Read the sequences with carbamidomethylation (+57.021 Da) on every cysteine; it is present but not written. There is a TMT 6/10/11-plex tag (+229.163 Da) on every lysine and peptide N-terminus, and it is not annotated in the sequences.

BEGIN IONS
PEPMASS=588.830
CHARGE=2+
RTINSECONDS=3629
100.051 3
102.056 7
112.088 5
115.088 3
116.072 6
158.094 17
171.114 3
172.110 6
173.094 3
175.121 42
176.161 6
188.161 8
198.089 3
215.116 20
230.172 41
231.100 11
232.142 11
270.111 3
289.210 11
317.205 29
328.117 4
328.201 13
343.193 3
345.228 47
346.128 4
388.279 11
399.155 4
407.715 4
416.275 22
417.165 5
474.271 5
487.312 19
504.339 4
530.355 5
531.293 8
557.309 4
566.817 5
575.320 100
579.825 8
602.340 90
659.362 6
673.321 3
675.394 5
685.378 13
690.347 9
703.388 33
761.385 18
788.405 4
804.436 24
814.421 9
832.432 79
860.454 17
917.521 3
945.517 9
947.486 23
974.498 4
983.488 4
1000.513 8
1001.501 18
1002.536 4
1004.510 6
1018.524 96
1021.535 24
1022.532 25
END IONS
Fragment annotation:
- 175.121: y1 +R
- 232.142: y2 +G
- 345.228: y3 +I
- 474.271: y4 +E
- 575.320: y5 +T
- 690.347: y6 +D
- 761.385: y7 +A
- 860.454: y8 +V
- 317.205: b1 +S
- 416.275: b2 +V
- 487.312: b3 +A
- 602.340: b4 +D
- 703.388: b5 +T
- 832.432: b6 +E
- 945.517: b7 +I
- 1002.536: b8 +G
- 158.094: y1-NH3
- 215.116: y2-NH3
- 328.201: y3-NH3
- 557.309: y5-H2O
- 673.321: y6-NH3
- 685.378: b5-H2O
- 814.421: b6-H2O
- 289.210: a1
- 388.279: a2
- 675.394: a5
- 804.436: a6
- 917.521: a7
- 579.825: p-H2O^2+
- 171.114: internal VA
- 231.100: internal TE
- 328.117: internal DTE-H2O
- 346.128: internal DTE
- 417.165: internal ADTE
- 102.056: imm(E)
- 112.088: imm(R-NH3)
- 230.172: whole tag
Ranking:
1. SVADTEIGR (confident)
Molecular formula: C46[13C]4H86N13[15N]O18; Matched intensity: 72%; Backbone bonds with an ion: 8 of 8; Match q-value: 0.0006; Measured neutral mass: 1175.645 Da; Termini: one end was not made by the enzyme

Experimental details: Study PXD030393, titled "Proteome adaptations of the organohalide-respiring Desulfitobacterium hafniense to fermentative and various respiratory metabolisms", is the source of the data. Taxon: Desulfitobacterium hafniense DCB-2. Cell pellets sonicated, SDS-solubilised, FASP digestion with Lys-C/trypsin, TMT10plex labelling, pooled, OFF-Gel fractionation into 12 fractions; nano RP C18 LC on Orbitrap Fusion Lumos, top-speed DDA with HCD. Conditions of this sample: strain: DCB-2; material: cells; extract: OFF-Gel peptide fraction; fraction: 01. Protease: trypsin. The instrument was Orbitrap Fusion Lumos, and the fragmentation method was HCD.